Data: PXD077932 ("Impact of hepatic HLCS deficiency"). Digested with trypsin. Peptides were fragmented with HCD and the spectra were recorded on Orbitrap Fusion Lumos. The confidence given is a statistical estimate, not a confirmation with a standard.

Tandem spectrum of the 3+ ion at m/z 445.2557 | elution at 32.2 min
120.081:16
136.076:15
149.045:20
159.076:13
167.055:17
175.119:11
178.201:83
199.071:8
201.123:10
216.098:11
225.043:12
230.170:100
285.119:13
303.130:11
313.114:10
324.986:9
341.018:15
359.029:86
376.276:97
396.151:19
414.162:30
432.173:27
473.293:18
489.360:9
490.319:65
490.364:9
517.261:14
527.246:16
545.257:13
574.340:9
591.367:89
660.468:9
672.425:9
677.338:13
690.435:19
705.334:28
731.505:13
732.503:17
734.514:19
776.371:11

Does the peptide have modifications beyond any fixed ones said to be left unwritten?
Yes: a TMT 6/10/11-plex tag on K11.

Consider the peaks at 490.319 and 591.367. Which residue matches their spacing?
gap=101.048; residue=threonine (T); residue mass=101.048

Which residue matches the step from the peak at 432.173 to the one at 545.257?
The gap equals 113.084 and corresponds to leucine or isoleucine (L/I), which has a residue mass of 113.084.

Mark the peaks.
y1	376.276
y2	490.319
y3	591.367
y4	690.435
b2	159.076
b3	216.098
b4	303.130
b5	432.173
b6	545.257
y2-NH3	473.293
y3-NH3	574.340
y4-H2O	672.425
b4-H2O	285.119
b5-H2O	414.162
b6-H2O	527.246
a6	517.261
int(VT)	201.123
intact tag	230.170

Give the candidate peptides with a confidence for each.
1. TGGSEIVVTNK(+229.16)	99%

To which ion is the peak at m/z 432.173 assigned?
The ion at m/z 432.173 is b5, corresponding to the first 5 residues (TGGSE), charge 1+.

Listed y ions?
y1, y2, y3 and y4.

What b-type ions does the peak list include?
b2, b3, b4, b5 and b6.